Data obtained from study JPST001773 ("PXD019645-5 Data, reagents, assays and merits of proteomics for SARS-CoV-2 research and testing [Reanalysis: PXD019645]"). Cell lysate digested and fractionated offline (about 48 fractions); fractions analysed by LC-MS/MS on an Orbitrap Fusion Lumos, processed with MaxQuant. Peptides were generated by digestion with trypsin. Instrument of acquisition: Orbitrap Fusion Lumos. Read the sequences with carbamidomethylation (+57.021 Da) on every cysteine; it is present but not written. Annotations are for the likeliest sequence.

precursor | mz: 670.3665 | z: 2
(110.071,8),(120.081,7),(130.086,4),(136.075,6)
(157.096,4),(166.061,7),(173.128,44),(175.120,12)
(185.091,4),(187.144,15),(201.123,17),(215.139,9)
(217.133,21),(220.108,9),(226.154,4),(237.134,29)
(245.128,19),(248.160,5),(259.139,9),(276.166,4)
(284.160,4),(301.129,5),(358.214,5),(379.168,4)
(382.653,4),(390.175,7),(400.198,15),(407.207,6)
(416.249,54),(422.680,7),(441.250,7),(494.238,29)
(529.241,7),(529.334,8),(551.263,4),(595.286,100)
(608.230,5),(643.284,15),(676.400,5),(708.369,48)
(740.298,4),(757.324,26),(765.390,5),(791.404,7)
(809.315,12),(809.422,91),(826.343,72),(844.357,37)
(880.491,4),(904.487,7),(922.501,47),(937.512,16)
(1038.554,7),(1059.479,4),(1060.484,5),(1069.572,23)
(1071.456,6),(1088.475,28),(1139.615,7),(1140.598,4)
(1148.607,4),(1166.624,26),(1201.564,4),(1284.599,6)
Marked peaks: y2 +TK = 248.160; y4 +PA = 416.249; y5 +I = 529.334; y6 +F = 676.400; y8 +GF = 880.491; y9 +G = 937.512; y10 +T = 1038.554; y11 +T = 1139.615; b2 +TV = 201.123; y1-NH3 = 130.086; b3-H2O = 284.160; a2 = 173.128; Imm-F = 120.081
Best hit: TVTTGGFFIPATK
ID confidence: 99%
Mods: none
Molecular formula: C63H98N14O18
Error: +0.1 ppm
Bonds covered: 8 of 12
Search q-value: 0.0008
Measured neutral mass: 1338.718 Da